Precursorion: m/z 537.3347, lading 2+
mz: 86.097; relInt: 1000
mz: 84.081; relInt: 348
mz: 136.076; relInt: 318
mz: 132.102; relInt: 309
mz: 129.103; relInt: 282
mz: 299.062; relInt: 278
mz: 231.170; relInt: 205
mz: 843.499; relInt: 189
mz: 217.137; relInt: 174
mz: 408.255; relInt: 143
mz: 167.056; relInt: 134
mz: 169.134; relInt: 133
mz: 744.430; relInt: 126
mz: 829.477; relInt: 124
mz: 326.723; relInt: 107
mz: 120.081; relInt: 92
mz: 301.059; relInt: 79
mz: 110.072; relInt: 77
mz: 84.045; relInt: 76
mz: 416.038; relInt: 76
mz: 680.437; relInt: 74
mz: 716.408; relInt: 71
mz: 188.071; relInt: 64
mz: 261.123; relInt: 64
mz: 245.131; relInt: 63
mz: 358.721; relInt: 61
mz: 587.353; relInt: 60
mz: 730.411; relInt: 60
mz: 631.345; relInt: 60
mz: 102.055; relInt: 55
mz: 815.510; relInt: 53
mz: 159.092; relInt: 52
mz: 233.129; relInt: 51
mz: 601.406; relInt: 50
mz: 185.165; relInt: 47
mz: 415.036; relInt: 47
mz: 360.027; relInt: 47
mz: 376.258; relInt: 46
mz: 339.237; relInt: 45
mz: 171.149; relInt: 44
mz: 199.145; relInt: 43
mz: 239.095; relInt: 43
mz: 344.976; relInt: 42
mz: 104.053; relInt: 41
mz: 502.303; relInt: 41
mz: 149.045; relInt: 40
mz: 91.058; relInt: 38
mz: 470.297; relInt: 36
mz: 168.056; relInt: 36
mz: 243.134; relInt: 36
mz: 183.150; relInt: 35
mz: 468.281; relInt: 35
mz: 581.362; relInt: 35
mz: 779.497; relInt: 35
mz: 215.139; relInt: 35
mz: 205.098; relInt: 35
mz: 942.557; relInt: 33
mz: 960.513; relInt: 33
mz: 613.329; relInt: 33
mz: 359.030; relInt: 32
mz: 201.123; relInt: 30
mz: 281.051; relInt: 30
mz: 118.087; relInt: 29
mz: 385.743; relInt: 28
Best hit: YPLKEIVVI (confidence 99%)
PTMs: none
Calculated mass: 1072.6532 Da
Explained intensity: 50%
From protein: Isoleucine--tRNA ligase, cytoplasmic (IARS1, P41252)
Position in protein: 845-853
Organism: Homo sapiens
Observed mass: 1072.655 Da
Fragment ions:
132.102 → y(1)+ +I
231.170 → y(2)+ +V
261.123 → b(2)+ +YP
502.303 → b(4)+ +LK
631.345 → b(5)+ +E
744.430 → b(6)+ +I
843.499 → b(7)+ +V
613.329 → b(5)-H2O+
233.129 → a(2)+
339.237 → int(PLK)
468.281 → int(PLKE)
470.297 → int(KEIV)
581.362 → int(PLKEI)
680.437 → int(PLKEIV)
84.045 → imm(E-H2O)
84.081 → imm(K-NH3)
86.097 → imm(L/I)
102.055 → imm(E)
136.076 → imm(Y)

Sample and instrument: Source organism: Homo sapiens. Recorded for this sample: material: kidney tumour tissue; clinical group: renal cell carcinoma; extract: HLA class I immunopeptides (W6/32 immunoprecipitation); fraction: 7. A protease was not used on the sample before the peptides were measured. These spectra were measured on Q Exactive HF.